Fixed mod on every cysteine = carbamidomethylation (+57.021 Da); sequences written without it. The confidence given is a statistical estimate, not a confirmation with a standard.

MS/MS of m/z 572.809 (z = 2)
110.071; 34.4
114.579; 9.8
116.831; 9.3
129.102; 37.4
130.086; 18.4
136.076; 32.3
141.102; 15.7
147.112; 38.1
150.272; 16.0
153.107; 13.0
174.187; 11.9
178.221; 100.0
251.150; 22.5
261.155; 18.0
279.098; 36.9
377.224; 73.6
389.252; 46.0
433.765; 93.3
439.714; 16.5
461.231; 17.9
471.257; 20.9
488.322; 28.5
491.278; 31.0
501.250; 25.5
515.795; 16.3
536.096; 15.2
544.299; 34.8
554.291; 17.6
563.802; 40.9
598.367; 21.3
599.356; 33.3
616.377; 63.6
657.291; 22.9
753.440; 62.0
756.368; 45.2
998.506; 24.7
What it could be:
1. YDLHQVK(gg)K (99%)
Modified residues: a diglycine remnant of ubiquitin on K7
Formula: C51H81N15O15
Monoisotopic mass: 1143.6037 Da
Matched intensity: 69%
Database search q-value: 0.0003
Source protein: Myb-binding protein 1A (MYBBP1A, Q9BQG0)
Position in protein: 119-126
Observed mass: 1143.603 Da
Residues the ladder does not order: none
Interpreted peaks:
- Imm-H, 110.07
- y1-H2O, 129.10
- y1-NH3, 130.09
- Imm-Y, 136.08
- y1, 147.11
- internal LH, 251.15
- b2, 279.10
- y5 2+, 377.22
- y2, 389.25
- y6 2+, 433.77
- y3, 488.32
- y7 2+, 491.28
- p-H2O 2+, 563.80
- y4-H2O, 598.37
- y4-NH3, 599.36
- y4, 616.38
- b5, 657.29
- y5, 753.44
- b6, 756.37
- b7, 998.51

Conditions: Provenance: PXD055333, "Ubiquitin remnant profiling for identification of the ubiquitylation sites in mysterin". The sample derives from Homo sapiens. Recorded for this sample: strain: HEK293T; material: cells; genotype: mysterin RING finger mutant (H4014N) overexpression; extract: K-ε-GG ubiquitin remnant peptide enrichment. Protein digestion was performed with trypsin. The mass spectrometer used was Orbitrap Fusion Lumos, with HCD as the fragmentation method.